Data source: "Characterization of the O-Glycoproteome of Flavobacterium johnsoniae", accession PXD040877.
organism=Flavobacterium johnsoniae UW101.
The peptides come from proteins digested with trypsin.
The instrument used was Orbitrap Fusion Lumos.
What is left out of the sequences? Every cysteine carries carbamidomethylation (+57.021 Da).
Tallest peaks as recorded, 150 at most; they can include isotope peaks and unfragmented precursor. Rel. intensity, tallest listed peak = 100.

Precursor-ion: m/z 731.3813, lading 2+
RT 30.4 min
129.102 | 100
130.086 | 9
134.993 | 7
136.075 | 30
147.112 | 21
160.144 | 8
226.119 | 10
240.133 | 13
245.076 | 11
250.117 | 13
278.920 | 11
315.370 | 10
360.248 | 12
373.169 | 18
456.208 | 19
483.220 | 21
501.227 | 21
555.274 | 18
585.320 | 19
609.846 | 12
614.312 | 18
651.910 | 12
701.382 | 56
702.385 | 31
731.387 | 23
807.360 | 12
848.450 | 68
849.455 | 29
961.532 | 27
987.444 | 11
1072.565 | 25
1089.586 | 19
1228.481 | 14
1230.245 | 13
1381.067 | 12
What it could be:
1. DEKQIFPTEQVK	99%
Elemental formula: C65H104N16O22 | Observed mass: 1460.748 Da
Identified fragments:
y1: 147.112
y6: 701.382
y7: 848.450
y8: 961.532
y9: 1089.586
b2: 245.076
b3: 373.169
b4: 501.227
b5: 614.312
y1-H2O: 129.102
y1-NH3: 130.086
y9-NH3: 1072.565
b4-H2O: 483.220
internal-PTEQ: 456.208
internal-PTEQV: 555.274
y6 iso1: 702.385
y7 iso1: 849.455